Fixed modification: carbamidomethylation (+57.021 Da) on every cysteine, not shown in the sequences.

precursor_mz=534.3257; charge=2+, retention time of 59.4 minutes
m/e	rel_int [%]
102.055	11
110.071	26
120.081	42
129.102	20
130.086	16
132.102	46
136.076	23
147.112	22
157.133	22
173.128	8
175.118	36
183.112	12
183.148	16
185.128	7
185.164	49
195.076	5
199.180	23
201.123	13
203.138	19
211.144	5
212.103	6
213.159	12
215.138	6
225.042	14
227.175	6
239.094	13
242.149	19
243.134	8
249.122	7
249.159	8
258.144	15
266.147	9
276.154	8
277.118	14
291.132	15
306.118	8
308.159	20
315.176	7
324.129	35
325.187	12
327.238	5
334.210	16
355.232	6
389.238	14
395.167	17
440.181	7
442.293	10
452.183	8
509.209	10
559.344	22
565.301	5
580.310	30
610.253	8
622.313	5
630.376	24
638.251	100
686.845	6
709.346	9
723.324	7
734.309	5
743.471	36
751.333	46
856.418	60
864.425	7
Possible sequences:
1. NPILAGILEK | very strong
Modified residues: none | Formula: C49H86N12O14 | Theoretical neutral mass: 1066.6386 Da | Bond coverage: 7 of 9 | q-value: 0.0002 | Source protein: Uncharacterized protein (HMPREF9195_02306, A0AA87NQT0) | Residues whose order the peaks leave open: N1-P2, G6-I7
Peak identities: {"y7": 743.471, "y6": 630.376, "y1": 147.112, "y5": 559.344, "y1-H2O": 129.102, "b3-NH3": 308.159, "y1-NH3": 130.086, "y2-H2O": 258.144, "y3": 389.238, "b3": 325.187, "E immonium": 102.055, "y2": 276.154, "b2": 212.103, "b2-NH3": 195.076}

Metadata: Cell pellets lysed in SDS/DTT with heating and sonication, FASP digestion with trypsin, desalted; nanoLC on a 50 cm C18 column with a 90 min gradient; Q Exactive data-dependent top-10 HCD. Sample conditions: material: cell pellet. Proteolysis was carried out with trypsin. What were the spectra measured on? Q Exactive.